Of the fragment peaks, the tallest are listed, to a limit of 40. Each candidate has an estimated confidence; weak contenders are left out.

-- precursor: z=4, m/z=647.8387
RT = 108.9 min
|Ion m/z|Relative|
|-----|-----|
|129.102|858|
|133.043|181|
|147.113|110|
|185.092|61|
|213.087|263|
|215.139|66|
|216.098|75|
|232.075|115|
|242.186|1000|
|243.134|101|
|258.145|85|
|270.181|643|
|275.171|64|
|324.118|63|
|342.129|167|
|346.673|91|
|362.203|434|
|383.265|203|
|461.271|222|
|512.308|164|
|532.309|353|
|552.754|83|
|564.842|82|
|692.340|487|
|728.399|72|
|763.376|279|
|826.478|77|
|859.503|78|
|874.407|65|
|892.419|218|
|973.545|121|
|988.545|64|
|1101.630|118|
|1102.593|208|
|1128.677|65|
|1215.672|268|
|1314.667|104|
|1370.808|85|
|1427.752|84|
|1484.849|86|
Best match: [Carbamidomethyl]-VLIEFSLLRLENPDEAC[Carbamidomethyl]AVSQK
Match probability: 0.75
Runners-up: n/a
Neutral mass: 2587.326 Da
Assignments:
a1 129.102
imm(C(cam)) 133.043
y1 147.113
internal-PD-CO 185.092
internal-PD 213.087
internal-IE-CO 215.139
internal-SQ 216.098
internal-AC[Carbamidomethyl] 232.075
a2 242.186
internal-IE 243.134
y2-NH3 258.145
b2 270.181
y2 275.171
internal-PDE-H2O 324.118
internal-PDE 342.129
y6^2+ 346.673
y3 362.203
b3 383.265
y4 461.271
b4 512.308
y5 532.309
y10^2+ 552.754
b9^2+ 564.842
y6 692.340
b6-H2O 728.399
y7 763.376
y8-H2O 874.407
y8 892.419
b9 1128.677
b11 1370.808
b12 1484.849

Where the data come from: The protein sample was treated with trypsin for digestion. Instrument: Orbitrap Exploris 480, HCD.